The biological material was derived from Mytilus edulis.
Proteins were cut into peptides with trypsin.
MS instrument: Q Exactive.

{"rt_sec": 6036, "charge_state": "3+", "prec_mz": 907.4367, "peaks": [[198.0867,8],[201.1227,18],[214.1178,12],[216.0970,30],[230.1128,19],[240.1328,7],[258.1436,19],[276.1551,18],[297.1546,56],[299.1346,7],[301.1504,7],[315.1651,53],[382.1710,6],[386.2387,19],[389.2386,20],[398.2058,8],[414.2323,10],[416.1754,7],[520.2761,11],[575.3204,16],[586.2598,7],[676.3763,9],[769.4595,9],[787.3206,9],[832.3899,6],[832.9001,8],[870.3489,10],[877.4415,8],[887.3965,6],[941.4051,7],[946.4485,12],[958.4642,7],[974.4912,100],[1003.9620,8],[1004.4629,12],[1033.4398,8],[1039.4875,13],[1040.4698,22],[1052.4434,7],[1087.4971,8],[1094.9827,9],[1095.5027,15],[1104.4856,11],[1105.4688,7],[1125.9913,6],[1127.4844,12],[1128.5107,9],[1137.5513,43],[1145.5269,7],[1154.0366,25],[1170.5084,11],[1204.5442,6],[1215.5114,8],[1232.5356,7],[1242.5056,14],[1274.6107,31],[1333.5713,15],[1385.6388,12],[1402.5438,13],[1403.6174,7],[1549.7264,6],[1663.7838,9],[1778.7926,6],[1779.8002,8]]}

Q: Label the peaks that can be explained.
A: 276.1551 (y2 +EK) | 389.2386 (y3 +L) | 575.3204 (y4 +W) | 877.4415 (y7 +SNT) | 974.4912 (y8 +P) | 1137.5513 (y9 +Y) | 1274.6107 (y10 +H) | 1549.7264 (y12 +FQ) | 1663.7838 (y13 +N) | 832.3899 (y13 2+) | 1778.7926 (y14 +D) | 946.4485 (y15 2+ +L) | 1003.9620 (y16 2+ +D) | 1039.4875 (y17 2+ +A) | 1154.0366 (y19 2+ +TQ) | 201.1227 (b2 +VT) | 315.1651 (b3 +N) | 414.2323 (b4 +V) | 258.1436 (y2-H2O) | 1385.6388 (y11-NH3) | 1094.9827 (y18-NH3 2+) | 1145.5269 (y19-NH3 2+) | 297.1546 (b3-H2O) | 386.2387 (a4) | 198.0867 (internal TN-H2O) | 214.1178 (internal NV) | 216.0970 (internal TN) | 230.1128 (internal TQ) | 299.1346 (internal PSN) | 301.1504 (internal TQA) | 416.1754 (internal TQAD) | 586.2598 (internal PSNTW) | 1004.4629 (y16 2+ iso1) | 1779.8002 (y14 iso1)

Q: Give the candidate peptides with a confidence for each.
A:
* VTNVTQADLDNFQHYPSNTWLEK (99%)

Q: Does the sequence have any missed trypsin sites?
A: There are none.

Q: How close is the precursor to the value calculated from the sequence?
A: A theoretical m/z of 907.4365 puts the error at +0.2 ppm.